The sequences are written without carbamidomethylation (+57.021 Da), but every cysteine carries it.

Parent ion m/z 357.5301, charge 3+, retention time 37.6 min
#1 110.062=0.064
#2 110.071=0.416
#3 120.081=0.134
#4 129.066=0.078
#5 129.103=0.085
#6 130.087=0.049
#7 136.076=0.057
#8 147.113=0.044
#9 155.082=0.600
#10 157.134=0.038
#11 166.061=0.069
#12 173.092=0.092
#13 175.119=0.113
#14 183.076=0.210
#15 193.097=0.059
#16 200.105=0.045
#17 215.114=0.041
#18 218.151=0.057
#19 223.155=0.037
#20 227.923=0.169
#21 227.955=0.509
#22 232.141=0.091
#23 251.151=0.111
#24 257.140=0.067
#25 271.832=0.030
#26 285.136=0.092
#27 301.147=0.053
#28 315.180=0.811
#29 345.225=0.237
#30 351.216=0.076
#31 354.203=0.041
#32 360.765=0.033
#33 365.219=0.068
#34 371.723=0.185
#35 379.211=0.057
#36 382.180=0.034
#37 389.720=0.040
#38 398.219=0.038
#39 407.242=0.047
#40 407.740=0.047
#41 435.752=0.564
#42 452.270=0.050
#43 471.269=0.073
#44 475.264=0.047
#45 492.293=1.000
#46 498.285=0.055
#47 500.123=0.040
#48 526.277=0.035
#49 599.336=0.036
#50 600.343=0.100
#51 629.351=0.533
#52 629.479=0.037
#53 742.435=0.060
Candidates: {"EAGALHFLGR": 0.99}
Modified residues: none
Formula: C48H75N15O13
Error: +1.5 ppm
Share of listed intensity explained: 68%
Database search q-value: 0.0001
Labelled peaks:
- y4+, 492.293
- y5++, 315.180
- y8++, 435.752
- y5+, 629.351
- imm(H), 110.071
- y3+, 345.225
- b2-H2O+, 183.076
- y6++, 371.723
- imm(F), 120.081
- y1+, 175.119
- internal LH, 251.151
- a2+, 173.092
- internal HF, 285.136
- y2+, 232.141
- internal AG, 129.066
- y9++, 471.269
- internal HF-CO, 257.140
- y6+, 742.435
- internal GALH, 379.211
- y7++ M+1, 407.740
- y4-NH3+, 475.264
- y7++, 407.242
- internal AGA, 200.105
- y2-NH3+, 215.114
- internal LHF, 398.219
- internal LH-CO, 223.155
- y7+++, 271.832

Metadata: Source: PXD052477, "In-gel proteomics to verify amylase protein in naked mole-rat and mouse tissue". Organisms in this study: Mus musculus and Heterocephalus glaber. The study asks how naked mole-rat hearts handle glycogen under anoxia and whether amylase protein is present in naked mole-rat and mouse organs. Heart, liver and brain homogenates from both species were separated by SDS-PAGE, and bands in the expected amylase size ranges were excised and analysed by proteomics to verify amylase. Sample details: extract: in-gel tryptic digest. The digestion used trypsin. How were the spectra acquired? On Orbitrap Exploris 480, using HCD.